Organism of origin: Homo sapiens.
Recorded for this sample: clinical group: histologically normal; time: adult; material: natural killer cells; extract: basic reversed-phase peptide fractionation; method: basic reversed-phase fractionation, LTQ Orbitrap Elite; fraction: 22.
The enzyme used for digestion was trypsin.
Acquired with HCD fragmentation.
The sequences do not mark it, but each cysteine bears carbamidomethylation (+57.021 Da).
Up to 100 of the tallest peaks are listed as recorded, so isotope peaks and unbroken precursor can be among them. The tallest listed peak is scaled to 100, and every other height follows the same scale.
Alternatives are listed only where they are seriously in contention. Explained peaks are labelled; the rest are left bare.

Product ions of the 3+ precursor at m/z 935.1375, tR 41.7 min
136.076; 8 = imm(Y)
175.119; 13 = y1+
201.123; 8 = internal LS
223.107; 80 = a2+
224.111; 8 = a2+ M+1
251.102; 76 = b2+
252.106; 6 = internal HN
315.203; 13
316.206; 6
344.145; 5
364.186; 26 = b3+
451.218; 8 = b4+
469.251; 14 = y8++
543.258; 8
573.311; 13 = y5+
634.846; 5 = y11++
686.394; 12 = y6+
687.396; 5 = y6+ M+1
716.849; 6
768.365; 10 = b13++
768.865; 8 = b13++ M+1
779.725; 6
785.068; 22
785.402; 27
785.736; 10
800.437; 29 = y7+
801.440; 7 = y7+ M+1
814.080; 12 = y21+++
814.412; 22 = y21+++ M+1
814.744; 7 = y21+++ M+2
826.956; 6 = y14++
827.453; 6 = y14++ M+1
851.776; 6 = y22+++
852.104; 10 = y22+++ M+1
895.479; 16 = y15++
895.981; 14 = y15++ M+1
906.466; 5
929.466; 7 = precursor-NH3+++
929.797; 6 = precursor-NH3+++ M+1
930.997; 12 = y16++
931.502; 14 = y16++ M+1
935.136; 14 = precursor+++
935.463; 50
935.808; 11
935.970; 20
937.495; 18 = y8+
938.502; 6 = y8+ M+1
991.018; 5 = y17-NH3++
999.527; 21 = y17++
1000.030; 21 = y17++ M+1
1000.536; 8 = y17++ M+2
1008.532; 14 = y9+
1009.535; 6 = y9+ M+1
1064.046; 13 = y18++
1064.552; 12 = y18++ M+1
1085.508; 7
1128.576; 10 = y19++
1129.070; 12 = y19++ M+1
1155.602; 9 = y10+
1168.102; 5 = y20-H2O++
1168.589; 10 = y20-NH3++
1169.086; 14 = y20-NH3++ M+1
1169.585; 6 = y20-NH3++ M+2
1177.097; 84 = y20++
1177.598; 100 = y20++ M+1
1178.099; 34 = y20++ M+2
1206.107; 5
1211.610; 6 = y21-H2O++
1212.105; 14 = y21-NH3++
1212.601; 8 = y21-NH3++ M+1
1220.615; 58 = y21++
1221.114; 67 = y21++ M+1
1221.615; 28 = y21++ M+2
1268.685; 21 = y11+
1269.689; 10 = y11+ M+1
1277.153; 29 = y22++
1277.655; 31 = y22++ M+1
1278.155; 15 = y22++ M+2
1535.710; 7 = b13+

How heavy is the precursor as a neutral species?
2802.391 Da. Working: subtract the proton mass 1.00728 from the m/z, then multiply by 3.

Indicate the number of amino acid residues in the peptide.
24 residues long.

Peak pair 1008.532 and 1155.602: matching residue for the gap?
With a residue mass of 147.068, phenylalanine (F) matches the gap of 147.070.

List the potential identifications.
SYLSPEEHAHRLDIFAHNLAQAQR
Match probability: 0.99